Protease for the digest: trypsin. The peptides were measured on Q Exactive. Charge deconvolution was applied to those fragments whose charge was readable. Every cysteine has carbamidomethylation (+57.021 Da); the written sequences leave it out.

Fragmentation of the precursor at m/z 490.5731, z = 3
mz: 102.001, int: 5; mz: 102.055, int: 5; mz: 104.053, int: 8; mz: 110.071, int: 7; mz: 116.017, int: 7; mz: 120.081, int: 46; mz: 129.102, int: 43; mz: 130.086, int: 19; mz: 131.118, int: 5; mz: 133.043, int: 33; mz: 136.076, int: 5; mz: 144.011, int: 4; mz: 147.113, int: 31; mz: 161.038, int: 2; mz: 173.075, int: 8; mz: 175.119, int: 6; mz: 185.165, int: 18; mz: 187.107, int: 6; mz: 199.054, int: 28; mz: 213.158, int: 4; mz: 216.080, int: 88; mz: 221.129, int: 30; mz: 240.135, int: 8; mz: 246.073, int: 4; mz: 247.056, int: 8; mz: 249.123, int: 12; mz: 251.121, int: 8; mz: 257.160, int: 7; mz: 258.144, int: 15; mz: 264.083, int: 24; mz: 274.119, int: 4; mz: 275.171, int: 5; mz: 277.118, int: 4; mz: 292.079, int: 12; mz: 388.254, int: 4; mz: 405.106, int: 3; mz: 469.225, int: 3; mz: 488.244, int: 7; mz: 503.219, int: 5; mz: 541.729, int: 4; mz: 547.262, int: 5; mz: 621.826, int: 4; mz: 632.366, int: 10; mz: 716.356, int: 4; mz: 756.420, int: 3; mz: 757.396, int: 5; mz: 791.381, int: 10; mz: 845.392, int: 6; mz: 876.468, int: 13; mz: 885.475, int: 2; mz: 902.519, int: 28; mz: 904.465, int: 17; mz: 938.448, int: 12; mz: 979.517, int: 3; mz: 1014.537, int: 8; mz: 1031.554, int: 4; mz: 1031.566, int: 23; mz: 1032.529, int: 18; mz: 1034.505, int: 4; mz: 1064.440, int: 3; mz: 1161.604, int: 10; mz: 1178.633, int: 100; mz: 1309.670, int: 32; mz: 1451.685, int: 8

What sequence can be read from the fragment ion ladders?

The precursor has m/z 490.5731 and charge 3+, which gives a neutral mass of 1468.697 Da.

The y-ion series, read from the C-terminus, with a start of 19.018 (water plus a proton):
y1 147.113: +128.095 = K
y2 275.171: +128.058 = Q
y3 388.254: +113.083 = L/I
y(n) 902.519: +514.265 = a gap (residues unknown)
y(n) 1031.566: +129.047 = E
y(n) 1178.633: +147.067 = F
y(n) 1309.670: +131.037 = M
Subtracting the last y ion from MH+: 160.03 = C(+57.02)

Putting the steps together: CMFE<gap 514.265>LQK. This is not a full sequence. Leu and Ile weigh the same, so both are written L.

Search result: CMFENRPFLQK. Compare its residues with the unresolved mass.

514.265 = NRPF (calculated 514.265)
Peptide mass: 1468.696 Da (calculated).

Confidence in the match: 0.99
Peak assignments: 102.055 imm(E) | 104.053 imm(M) | 120.081 imm(F) | 129.102 y1-H2O | 130.086 y1-NH3 | 133.043 a1 | 147.113 y1 | 249.123 int FE-CO | 257.160 y2-H2O | 258.144 y2-NH3 | 264.083 a2 | 275.171 y2 | 277.118 int FE | 292.079 b2 | 388.254 y3 | 541.729 b8^2 | 547.262 int FENR | 902.519 y7 | 1014.537 y8-NH3 | 1031.566 y8 | 1064.440 b8-H2O | 1161.604 y9-NH3 | 1178.633 y9 | 1309.670 y10